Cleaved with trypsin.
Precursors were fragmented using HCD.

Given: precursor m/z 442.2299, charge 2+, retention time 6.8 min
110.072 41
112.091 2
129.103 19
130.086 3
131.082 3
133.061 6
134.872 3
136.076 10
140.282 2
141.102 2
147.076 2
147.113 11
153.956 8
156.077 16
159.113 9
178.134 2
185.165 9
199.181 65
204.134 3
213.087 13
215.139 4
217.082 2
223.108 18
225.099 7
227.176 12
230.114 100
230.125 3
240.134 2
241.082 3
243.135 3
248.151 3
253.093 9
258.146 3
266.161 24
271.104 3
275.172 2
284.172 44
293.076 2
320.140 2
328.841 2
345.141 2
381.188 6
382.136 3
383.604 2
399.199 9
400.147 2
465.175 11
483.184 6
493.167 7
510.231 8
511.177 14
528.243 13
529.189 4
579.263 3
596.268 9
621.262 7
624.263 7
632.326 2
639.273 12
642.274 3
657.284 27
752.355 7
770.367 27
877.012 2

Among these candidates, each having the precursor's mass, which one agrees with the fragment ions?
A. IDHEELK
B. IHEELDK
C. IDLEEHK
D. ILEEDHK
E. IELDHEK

Candidate D. Totals of matched b and y ions: 3 for A, 2 for B, 3 for C, 7 for D and 4 for E.

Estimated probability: 99%
Labelled peaks:
- 147.113: y1
- 284.172: y2
- 399.199: y3
- 528.243: y4
- 657.284: y5
- 770.367: y6
- 227.176: b2
- 129.103: y1-H2O
- 130.086: y1-NH3
- 266.161: y2-H2O
- 381.188: y3-H2O
- 510.231: y4-H2O
- 639.273: y5-H2O
- 320.140: y5-H2O++
- 752.355: y6-H2O
- 199.181: a2
- 215.139: int LE-CO
- 225.099: int DH-CO
- 243.135: int LE
- 253.093: int DH
- 382.136: int EDH
- 511.177: int EEDH
- 110.072: Imm-H